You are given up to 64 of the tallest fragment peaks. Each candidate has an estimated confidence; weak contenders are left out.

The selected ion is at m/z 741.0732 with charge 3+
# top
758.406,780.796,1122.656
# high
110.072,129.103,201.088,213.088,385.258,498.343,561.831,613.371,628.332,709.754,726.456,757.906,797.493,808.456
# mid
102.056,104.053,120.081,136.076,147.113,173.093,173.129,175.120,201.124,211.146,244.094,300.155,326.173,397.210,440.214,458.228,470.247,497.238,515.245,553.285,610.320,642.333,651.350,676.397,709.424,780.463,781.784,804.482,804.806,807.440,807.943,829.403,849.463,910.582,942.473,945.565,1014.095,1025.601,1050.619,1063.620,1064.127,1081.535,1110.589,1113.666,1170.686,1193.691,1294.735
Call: AEVGTPLMQTAPDIALDLPLR
Est. probability: 0.99
PTMs: none; Elemental formula: C98H165N25O31S; Theoretical neutral mass: 2220.1824 Da; Precursor error: +6.9 ppm; Matched intensity: 45%; Bonds covered: 14 of 20; Protein: DUF302 domain-containing protein (DVU_0276, Q72FD8); Organism: Nitratidesulfovibrio vulgaris; Measured neutral mass: 2220.198 Da; Stretches of unproven order: A1-E2, G4-T5, P6-Q9, P19-L20
Assignments: immonium E (102.056), immonium M (104.053), a2 (173.093), y1 (175.120), b2 (201.088), b3 (300.155), PDI internal (326.173), y3 (385.258), APDI internal (397.210), b5-H2O (440.214), b5 (458.228), PLMQ internal (470.247), y4 (498.343), y10²⁺ (561.831), y5 (613.371), PLMQTA internal (642.333), y6-NH3 (709.424), y6 (726.456), y7-NH3 (780.463), y7 (797.493), y8 (910.582), y9 (1025.601), b11-H2O (1081.535), y10 (1122.656), y11 (1193.691), y12 (1294.735)

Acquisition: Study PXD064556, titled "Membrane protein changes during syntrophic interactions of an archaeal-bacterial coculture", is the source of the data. The study's record names Nitratidesulfovibrio vulgaris str. Hildenborough and Methanococcus maripaludis S2. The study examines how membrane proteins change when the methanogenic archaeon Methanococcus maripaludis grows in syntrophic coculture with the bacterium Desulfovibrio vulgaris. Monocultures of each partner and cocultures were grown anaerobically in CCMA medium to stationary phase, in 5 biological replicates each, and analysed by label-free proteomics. Conditions of this sample: material: whole cells; medium: CCMA medium, anaerobic, 37 °C; time: stationary phase. The proteins were cleaved with trypsin. Instrument = Orbitrap Exploris 480; fragmentation = HCD.